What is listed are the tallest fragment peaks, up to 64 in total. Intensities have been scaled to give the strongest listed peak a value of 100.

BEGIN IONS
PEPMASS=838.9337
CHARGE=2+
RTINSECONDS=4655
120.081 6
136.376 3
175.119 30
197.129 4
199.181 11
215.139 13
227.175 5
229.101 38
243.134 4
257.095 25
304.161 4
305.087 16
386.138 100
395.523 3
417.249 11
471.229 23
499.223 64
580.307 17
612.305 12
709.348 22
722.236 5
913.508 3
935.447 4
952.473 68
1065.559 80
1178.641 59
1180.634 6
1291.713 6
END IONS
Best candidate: C[Pyro-carbamidomethyl]IEILLDKEYLER
Est. probability: 0.75
Not ruled out: something unlisted (0.25)
Precursor neutral mass: 1675.853 Da
Matched peaks: 175.119 y(1), 199.181 int IL-CO, 215.139 int IE-CO, 227.175 int IL, 229.101 a(2), 243.134 int IE, 257.095 b(2), 304.161 y(2), 386.138 b(3), 417.249 y(3), 471.229 a(4), 499.223 b(4), 580.307 y(4), 612.305 b(5), 709.348 y(5), 935.447 y(7)-NH3, 952.473 y(7), 1065.559 y(8), 1178.641 y(9), 1291.713 y(10)

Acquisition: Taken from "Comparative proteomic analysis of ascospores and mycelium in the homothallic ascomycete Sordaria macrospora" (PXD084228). The specimen is from Sordaria macrospora. Experimental condition: genotype: wild type; medium: SWG medium. Peptides were generated by digestion with trypsin. Data were collected with HCD fragmentation on Q Exactive HF.